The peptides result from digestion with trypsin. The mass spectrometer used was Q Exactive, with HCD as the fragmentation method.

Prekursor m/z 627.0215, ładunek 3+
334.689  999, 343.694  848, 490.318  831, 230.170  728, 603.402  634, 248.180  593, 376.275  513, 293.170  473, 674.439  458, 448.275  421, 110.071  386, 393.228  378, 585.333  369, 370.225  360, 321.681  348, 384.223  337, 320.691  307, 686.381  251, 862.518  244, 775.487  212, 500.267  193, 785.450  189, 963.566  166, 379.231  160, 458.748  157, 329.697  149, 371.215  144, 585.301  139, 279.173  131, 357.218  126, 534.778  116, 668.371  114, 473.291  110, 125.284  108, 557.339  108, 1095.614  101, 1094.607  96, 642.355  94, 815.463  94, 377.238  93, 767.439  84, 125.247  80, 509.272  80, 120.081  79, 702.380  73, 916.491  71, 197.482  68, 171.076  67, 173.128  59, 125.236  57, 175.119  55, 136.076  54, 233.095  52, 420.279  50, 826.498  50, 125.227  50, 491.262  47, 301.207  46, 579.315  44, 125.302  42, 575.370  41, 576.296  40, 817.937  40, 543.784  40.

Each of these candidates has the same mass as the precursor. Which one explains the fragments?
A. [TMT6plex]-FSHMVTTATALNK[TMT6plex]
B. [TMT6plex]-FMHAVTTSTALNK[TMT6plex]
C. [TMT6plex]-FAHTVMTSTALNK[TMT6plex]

Selected: C, [TMT6plex]-FAHTVMTSTALNK[TMT6plex]. b and y ions matched: 6 for A, 12 for B and 19 for C.

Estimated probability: 0.99
Ion assignments: 110.071 -> imm H, 120.081 -> imm F, 230.170 -> whole tag, 233.095 -> int(MT), 293.170 -> b3++, 334.689 -> b4-H2O++, 343.694 -> b4++, 376.275 -> y1, 377.238 -> b1, 384.223 -> b5-H2O++, 393.228 -> b5++, 420.279 -> a2, 448.275 -> b2, 458.748 -> b6++, 473.291 -> y2-NH3, 490.318 -> y2, 500.267 -> b7-H2O++, 509.272 -> b7++, 543.784 -> b8-H2O++, 557.339 -> a3, 585.333 -> b3, 603.402 -> y3, 668.371 -> b4-H2O, 674.439 -> y4, 686.381 -> b4, 767.439 -> b5-H2O, 775.487 -> y5, 785.450 -> b5, 862.518 -> y6, 916.491 -> b6, 963.566 -> y7, 1094.607 -> y8, 1095.614 -> y8 isotope